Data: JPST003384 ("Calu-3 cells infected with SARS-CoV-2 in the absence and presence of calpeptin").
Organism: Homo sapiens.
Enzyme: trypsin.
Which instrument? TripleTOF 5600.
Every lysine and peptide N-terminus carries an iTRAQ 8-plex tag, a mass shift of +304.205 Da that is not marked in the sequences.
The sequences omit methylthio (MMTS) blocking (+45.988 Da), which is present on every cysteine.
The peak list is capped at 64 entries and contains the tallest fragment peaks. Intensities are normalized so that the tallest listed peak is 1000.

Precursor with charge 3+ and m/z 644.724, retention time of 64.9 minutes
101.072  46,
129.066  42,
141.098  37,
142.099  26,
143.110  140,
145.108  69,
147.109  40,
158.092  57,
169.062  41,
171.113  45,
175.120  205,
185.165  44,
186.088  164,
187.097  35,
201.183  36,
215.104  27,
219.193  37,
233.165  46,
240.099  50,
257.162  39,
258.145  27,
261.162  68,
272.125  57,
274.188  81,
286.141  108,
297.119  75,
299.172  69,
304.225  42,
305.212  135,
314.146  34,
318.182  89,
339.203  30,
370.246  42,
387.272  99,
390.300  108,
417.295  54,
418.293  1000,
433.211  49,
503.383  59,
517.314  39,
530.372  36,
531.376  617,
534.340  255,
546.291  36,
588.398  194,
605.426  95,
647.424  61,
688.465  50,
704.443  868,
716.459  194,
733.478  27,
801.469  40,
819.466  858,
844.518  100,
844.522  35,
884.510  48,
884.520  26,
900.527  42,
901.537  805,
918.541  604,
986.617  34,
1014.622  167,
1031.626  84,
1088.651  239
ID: LIGQQGLVDGLFLVR
How sure: confident, 99%
Other candidates: none
PTMs: only the fixed ones; Formula: C82[13C]7H150N23[15N]O23; Intensity explained: 86%; Protein match: Growth factor receptor-bound protein 7 (GRB7, Q14451); Position in protein: 444-458; Precursor neutral mass: 1931.150 Da; Order not fixed by the main ion series: none
Assignments:
y1-NH3 158.092
int IG 171.113
y1 175.120
int GQ 186.088
int VD 215.104
y2-NH3 257.162
int VDG 272.125
y2 274.188
int DGL 286.141
int IGQ 299.172
tag ion 305.212
int GQQ 314.146
int GLF 318.182
y3-NH3 370.246
y3 387.272
a1 390.300
b1 418.293
int DGLF 433.211
a2 503.383
y4-NH3 517.314
b2 531.376
y4 534.340
b3 588.398
y5 647.424
a4 688.465
y6 704.443
b4 716.459
y7-H2O 801.469
y7 819.466
b5 844.518
b6-NH3 884.510
y8-H2O 900.527
b6 901.537
y8 918.541
b7 1014.622
y9 1031.626
y10 1088.651